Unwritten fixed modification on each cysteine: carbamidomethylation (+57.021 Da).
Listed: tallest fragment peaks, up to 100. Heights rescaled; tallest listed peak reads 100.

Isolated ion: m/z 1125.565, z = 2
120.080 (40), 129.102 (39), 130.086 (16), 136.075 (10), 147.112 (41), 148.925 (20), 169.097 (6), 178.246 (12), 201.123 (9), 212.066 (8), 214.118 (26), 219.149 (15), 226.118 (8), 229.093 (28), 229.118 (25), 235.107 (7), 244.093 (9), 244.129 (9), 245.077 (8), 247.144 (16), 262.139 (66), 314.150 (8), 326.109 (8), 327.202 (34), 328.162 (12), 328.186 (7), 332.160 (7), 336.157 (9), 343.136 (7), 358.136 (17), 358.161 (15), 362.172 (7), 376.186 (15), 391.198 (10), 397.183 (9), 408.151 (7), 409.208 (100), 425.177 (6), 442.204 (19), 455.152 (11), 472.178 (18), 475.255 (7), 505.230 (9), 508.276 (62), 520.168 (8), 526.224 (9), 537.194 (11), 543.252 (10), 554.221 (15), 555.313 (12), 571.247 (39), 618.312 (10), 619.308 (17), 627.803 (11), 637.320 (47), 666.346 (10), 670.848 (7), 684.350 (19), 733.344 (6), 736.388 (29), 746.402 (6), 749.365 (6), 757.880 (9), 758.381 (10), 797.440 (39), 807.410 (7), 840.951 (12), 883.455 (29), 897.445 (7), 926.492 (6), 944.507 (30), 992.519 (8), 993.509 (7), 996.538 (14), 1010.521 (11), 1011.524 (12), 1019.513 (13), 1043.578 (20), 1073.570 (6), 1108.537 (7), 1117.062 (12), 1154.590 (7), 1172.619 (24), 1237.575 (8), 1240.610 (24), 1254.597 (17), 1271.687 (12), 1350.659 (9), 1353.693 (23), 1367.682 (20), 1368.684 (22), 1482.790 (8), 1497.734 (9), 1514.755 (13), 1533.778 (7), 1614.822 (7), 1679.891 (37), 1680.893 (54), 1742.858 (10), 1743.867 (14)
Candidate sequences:
#1 VNNNEPTKLDELFVEVFDK [99%]
Mods: none; Molecular formula: C101H156N24O34; Theoretical neutral mass: 2249.1216 Da; Explained intensity: 76%; Bonds covered: 14 of 18
Fragment assignments: 120.080 [immonium F], 129.102 [y1-H2O], 130.086 [y1-NH3], 147.112 [y1], 201.123 [internal-LD-CO], 214.118 [b2], 219.149 [internal-FV-CO], 229.093 [internal-NN], 229.118 [internal-LD], 244.093 [internal-NE], 244.129 [y2-H2O], 245.077 [internal-DE], 247.144 [internal-FV], 262.139 [y2], 327.202 [internal-PTK], 328.162 [b3], 328.186 [internal-VEV], 343.136 [internal-NNN], 358.136 [internal-NNE], 358.161 [internal-LDE], 362.172 [internal-VFD], 376.186 [internal-FVE], 391.198 [y3-H2O], 409.208 [y3], 425.177 [b4-NH3], 442.204 [b4], 472.178 [internal-NNNE], 475.255 [internal-FVEV], 505.230 [internal-DELF], 508.276 [y4], 543.252 [a5], 554.221 [b5-NH3], 555.313 [internal-PTKLD], 571.247 [b5], 619.308 [y5-H2O], 627.803 [b11²⁺], 637.320 [y5], 684.350 [b12²⁺], 736.388 [y6], 749.365 [b13-NH3²⁺], 757.880 [b13²⁺], 758.381 [b13²⁺ isotope], 807.410 [b14²⁺], 883.455 [y7], 897.445 [b8], 992.519 [b9-H2O], 993.509 [b9-NH3], 996.538 [y8], 1010.521 [b9], 1011.524 [b9 isotope], 1117.062 [parent-NH3²⁺], 1237.575 [b11-NH3], 1240.610 [y10], 1254.597 [b11], 1350.659 [b12-NH3], 1353.693 [y11], 1367.682 [b12], 1368.684 [b12 isotope], 1497.734 [b13-NH3], 1514.755 [b13], 1679.891 [y14], 1680.893 [y14 isotope], 1742.858 [b15], 1743.867 [b15 isotope]

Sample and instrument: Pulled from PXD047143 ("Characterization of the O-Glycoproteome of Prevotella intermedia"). Taxonomy: Prevotella intermedia ATCC 25611 = DSM 20706. Protease: trypsin. MS instrument: Orbitrap Fusion Lumos.